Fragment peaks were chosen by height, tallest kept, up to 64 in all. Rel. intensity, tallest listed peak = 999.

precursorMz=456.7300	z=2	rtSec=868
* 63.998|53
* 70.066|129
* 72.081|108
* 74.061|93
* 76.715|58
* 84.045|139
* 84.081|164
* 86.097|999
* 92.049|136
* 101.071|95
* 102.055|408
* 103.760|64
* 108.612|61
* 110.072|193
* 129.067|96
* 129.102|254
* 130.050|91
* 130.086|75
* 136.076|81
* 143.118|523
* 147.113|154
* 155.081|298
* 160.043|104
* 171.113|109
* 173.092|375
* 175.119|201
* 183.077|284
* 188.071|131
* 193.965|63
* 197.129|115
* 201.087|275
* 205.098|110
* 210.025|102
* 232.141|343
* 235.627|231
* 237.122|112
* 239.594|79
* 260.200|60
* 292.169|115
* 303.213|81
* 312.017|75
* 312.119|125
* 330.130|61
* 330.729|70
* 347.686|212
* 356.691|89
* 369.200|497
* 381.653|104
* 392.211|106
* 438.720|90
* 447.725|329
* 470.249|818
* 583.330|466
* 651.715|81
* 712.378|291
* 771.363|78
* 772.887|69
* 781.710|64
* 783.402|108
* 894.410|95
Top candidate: EAELTHGR
Est. probability: 0.99
Modified residues: none; Precursor error: -0.7 ppm; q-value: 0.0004; Measured neutral mass: 911.445 Da; Order not fixed by the main ion series: none
Marked peaks: 74.061 = immonium T; 84.045 = immonium E-H2O; 86.097 = immonium L/I; 102.055 = a1; 110.072 = immonium H; 173.092 = a2; 175.119 = y1; 183.077 = b2-H2O; 201.087 = b2; 232.141 = y2; 235.627 = y4²⁺; 292.169 = y5²⁺; 312.119 = b3-H2O; 330.130 = b3; 347.686 = y6-H2O²⁺; 356.691 = y6²⁺; 369.200 = y3; 392.211 = y7²⁺; 447.725 = prec-H2O²⁺; 470.249 = y4; 583.330 = y5; 712.378 = y6

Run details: Experimental condition: organism: bacterioplankton community (unclassified bacteria); material: seawater, 0.2-3 µm filter fraction (free-living bacteria); setting: coastal North Sea, 1 m depth, spring phytoplankton bloom; time: sampling day 7; time of day: 9 pm (late); fraction: gel slice 19. The peptides result from digestion with trypsin. Setup: Q Exactive, HCD.